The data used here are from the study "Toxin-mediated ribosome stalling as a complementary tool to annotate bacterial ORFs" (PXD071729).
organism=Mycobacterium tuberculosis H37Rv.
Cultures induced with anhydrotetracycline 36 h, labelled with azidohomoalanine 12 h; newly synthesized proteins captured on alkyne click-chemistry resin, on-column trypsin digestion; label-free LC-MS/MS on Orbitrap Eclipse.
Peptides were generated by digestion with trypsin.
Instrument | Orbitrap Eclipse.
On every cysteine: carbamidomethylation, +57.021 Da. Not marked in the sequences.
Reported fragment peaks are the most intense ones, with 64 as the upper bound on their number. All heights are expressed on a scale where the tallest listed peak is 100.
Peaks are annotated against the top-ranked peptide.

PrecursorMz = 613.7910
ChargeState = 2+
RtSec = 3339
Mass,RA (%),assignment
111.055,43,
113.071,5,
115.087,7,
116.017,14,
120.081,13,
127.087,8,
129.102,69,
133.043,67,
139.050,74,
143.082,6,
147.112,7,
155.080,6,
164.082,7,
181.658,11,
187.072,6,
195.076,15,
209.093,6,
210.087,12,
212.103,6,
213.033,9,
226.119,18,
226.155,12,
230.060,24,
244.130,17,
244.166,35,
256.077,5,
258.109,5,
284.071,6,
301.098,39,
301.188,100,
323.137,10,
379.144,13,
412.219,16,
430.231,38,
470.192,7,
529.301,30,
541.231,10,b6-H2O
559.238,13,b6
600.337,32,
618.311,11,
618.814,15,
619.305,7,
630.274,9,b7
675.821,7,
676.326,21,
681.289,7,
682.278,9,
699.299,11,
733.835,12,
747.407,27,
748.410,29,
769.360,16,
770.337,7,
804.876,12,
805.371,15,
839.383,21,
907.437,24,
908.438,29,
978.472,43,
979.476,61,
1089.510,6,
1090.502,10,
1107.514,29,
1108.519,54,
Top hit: LGDSGEADVHAR
Confidence: 0.60
Precursor neutral mass: 1225.567 Da